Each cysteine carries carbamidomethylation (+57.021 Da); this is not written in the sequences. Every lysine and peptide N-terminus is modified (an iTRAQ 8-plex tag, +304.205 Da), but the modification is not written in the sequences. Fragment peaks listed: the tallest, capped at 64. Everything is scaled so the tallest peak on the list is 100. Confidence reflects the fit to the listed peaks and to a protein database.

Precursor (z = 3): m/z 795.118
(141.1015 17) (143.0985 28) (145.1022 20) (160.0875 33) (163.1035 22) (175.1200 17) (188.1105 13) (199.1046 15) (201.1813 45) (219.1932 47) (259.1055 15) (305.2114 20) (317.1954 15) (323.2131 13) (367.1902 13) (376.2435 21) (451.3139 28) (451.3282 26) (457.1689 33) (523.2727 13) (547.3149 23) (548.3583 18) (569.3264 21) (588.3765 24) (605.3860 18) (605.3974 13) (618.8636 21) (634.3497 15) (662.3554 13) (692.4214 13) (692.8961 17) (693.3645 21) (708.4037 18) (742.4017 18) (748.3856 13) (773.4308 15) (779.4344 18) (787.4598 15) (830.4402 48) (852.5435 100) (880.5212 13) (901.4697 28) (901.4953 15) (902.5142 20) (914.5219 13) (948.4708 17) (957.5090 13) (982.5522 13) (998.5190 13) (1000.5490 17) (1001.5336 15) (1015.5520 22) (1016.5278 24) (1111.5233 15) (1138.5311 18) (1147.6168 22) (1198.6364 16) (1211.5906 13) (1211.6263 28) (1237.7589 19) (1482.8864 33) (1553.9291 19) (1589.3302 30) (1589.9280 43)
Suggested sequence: KDPSTVFVAGATGQAGIR
Certainty: fairly confident, 90%
Modifications: only the fixed ones
Chemical formula: C91[13C]14H175N29[15N]2O31
Matched intensity: 24%
Protein: NAD(P)-binding domain-containing protein (Ahy_B03g068348, A0A445A9P7)
Residues: 101-118
Species: Arachis hypogaea
Precursor neutral mass: 2382.332 Da
Ions assigned:
mz,ion
175.1200,y1
618.8636,b6++
692.4214,b7++
773.4308,y8
830.4402,y9
852.5435,b2
901.4953,y10
982.5522,y11-H2O
1000.5490,y11
1147.6168,y12
1482.8864,b8
1553.9291,b9

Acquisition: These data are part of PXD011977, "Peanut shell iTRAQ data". Sample: Arachis hypogaea. iTRAQ-labelled peptides pooled, fractionated by high-pH (pH 9.8) reversed-phase HPLC on a Prominence system, fractions analysed on a TripleTOF 5600. Recorded for this sample: run type: fraction series; material: shell; extract: high-pH reversed-phase peptide fraction; itraq channels: mixed treatment conditions. Protease used: trypsin. Spectra were acquired on TripleTOF 5600.